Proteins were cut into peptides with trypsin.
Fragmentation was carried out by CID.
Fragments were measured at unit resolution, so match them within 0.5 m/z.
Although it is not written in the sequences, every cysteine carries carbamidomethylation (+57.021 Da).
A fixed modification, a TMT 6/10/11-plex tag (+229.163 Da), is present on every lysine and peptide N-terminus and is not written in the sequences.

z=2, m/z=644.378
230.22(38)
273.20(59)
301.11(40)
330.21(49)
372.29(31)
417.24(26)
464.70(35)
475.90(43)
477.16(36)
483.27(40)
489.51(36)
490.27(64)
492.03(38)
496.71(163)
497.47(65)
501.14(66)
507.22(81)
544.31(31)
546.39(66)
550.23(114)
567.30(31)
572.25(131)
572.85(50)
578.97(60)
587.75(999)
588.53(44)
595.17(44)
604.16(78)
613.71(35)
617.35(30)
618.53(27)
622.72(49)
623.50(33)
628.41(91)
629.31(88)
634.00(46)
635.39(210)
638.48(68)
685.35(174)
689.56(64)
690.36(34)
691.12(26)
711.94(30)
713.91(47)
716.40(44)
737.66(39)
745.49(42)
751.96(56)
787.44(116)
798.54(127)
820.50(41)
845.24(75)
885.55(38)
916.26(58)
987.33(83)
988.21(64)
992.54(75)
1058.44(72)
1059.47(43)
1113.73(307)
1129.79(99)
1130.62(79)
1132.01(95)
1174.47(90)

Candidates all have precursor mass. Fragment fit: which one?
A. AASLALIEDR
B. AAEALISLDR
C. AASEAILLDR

Answer: B

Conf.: 99%
Identified fragments: 301.11: b1, 372.29: b2, 483.27: b3-H2O, 490.27: y4, 501.14: b3, 544.31: a4, 572.25: b4, 635.39: prec-H2O++, 685.35: b5, 716.40: y6, 787.44: y7, 798.54: b6, 885.55: b7, 987.33: y9, 988.21: y9 13C, 1113.73: b9